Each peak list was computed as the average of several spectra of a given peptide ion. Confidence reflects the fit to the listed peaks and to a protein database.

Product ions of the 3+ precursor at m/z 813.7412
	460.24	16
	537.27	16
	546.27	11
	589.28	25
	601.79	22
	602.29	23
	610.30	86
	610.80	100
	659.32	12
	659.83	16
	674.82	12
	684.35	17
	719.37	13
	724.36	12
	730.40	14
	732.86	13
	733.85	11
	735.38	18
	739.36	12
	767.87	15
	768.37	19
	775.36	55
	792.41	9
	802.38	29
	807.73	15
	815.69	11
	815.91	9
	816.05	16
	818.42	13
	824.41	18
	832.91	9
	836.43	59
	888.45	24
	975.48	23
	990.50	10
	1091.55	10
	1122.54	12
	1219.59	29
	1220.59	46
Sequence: HILHAYTPGTEPFSLWEGLDR
Confidence: 0.99
Modifications: none
Share of listed intensity explained: 80%
Bonds covered: 11 of 20
Residues whose order the peaks leave open: H1-Y6, P8-G9, G18-R21
Fragment assignments: 460.24 is y4 | 537.27 is b10-H2O++ | 546.27 is b10++ | 589.28 is y5 | 601.79 is b11-H2O++ | 602.29 is b11-H2O++ isotope | 610.30 is y10++ | 610.80 is b11++ | 659.32 is b12++ | 659.83 is b12++ isotope | 674.82 is y11++ | 732.86 is b13++ | 735.38 is b6 | 775.36 is y6 | 802.38 is y14++ | 807.73 is p-H2O+++ | 818.42 is b7-H2O | 832.91 is b15++ | 836.43 is b7 | 888.45 is y7 | 975.48 is y8 | 990.50 is b9 | 1091.55 is b10 | 1122.54 is y9 | 1219.59 is y10 | 1220.59 is b11

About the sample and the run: Organism: Zea mays. Frag. method: CID.